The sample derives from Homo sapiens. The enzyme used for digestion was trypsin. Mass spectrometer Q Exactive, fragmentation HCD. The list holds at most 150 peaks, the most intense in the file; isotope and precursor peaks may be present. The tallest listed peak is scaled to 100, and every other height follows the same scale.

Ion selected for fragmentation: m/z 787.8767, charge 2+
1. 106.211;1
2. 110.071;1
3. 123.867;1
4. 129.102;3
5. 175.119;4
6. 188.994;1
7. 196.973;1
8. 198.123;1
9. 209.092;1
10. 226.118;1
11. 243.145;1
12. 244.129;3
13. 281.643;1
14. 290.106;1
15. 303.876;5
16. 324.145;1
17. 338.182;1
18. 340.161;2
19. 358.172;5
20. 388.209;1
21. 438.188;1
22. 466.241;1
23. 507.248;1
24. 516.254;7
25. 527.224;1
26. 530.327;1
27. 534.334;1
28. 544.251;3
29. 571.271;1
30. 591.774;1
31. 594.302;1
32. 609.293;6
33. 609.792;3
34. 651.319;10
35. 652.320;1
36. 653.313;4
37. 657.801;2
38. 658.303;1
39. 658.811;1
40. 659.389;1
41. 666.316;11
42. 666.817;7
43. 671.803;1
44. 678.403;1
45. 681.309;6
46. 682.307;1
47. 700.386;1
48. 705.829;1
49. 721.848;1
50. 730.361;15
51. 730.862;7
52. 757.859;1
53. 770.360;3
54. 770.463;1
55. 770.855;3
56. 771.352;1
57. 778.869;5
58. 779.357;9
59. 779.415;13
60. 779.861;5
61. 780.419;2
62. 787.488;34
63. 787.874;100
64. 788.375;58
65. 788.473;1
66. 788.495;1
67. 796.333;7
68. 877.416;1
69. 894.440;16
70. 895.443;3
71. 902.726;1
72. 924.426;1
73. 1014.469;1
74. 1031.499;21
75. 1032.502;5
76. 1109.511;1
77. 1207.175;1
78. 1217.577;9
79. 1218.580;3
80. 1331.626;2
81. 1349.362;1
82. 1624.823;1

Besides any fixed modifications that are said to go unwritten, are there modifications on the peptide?
None.

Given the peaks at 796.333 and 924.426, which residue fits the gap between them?
Subtraction gives 128.093, which matches the residue mass of lysine (K) (128.095).

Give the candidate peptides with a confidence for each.
1. DKNWHDKGQQYR (99%)

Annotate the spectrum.
110.071 imm. H | 175.119 y1 | 226.118 b2-H2O | 243.145 internal KN | 244.129 b2 | 324.145 internal WH | 338.182 y2 | 340.161 b3-H2O | 358.172 b3 | 438.188 internal NWH | 466.241 y3 | 507.248 y8-H2O++ | 516.254 y8++ | 527.224 b4-NH3 | 544.251 b4 | 594.302 y4 | 609.293 y9++ | 609.792 y9++ isotope | 651.319 y5 | 652.320 y5 isotope | 653.313 a5 | 657.801 y10-NH3++ | 658.303 y10-NH3++ isotope | 666.316 y10++ | 666.817 y10++ isotope | 681.309 b5 | 682.307 b5 isotope | 721.848 y11-NH3++ | 730.361 y11++ | 730.862 y11++ isotope | 778.869 p-H2O++ | 779.357 p-NH3++ | 779.415 y6 | 779.861 p-NH3++ isotope | 780.419 y6 isotope | 787.874 p++ | 788.375 p++ isotope | 796.333 b6 | 877.416 y7-NH3 | 894.440 y7 | 895.443 y7 isotope | 924.426 b7 | 1014.469 y8-NH3 | 1031.499 y8 | 1032.502 y8 isotope | 1109.511 b9 | 1217.577 y9 | 1218.580 y9 isotope | 1331.626 y10